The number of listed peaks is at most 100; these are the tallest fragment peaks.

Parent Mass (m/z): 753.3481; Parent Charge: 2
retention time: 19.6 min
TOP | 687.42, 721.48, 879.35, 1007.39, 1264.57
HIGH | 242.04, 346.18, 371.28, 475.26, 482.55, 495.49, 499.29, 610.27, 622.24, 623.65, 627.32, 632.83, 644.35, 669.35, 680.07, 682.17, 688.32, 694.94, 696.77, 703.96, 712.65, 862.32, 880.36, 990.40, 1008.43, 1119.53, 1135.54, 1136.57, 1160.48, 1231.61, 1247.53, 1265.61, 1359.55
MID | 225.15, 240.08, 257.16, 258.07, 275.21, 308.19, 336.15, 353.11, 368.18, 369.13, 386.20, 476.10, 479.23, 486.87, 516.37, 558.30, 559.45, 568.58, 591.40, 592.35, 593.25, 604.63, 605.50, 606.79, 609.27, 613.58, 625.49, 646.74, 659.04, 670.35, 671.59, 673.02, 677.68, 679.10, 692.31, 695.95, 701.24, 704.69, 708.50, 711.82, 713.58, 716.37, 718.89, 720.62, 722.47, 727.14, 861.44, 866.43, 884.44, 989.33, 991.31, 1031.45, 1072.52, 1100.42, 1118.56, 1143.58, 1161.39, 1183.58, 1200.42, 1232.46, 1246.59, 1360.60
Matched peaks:
  225.15 b2-NH3
  242.04 b2
  257.16 y2-H2O
  258.07 y2-NH3
  275.21 y2
  346.18 y3
  353.11 b3-H2O
  371.28 b3
  475.26 y4
  476.10 y4 iso1
  499.29 b4
  609.27 b5-H2O
  610.27 b5-NH3
  622.24 y5
  627.32 b5
  632.83 y10^2
  696.77 y11^2
  862.32 y7-NH3
  866.43 b7-H2O
  879.35 y7
  880.36 y7 iso1
  884.44 b7
  990.40 y8-NH3
  991.31 y8-NH3 iso1
  1007.39 y8
  1008.43 y8 iso1
  1031.45 b8
  1135.54 y9
  1136.57 y9 iso1
  1143.58 b9-NH3
  1160.48 b9
  1161.39 b9 iso1
  1231.61 b10
  1232.46 b10 iso1
  1247.53 y10-NH3
  1264.57 y10
  1265.61 y10 iso1
  1359.55 b11
  1360.60 b11 iso1
Interpretation: LQEQQQEM[+15.9949]EAQK (near certain)
Monoisotopic mass: 1504.6828 Da
Precursor error: -0.7 ppm
Intensity explained: 51%
Bond coverage: 10 of 11
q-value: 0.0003
Order not shown by the fragments: Q6-E7

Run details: The proteins underwent trypsin digestion. The spectra come from LTQ Orbitrap Velos, and fragmentation was by CID. Fragment m/z values are accurate only to about 0.5.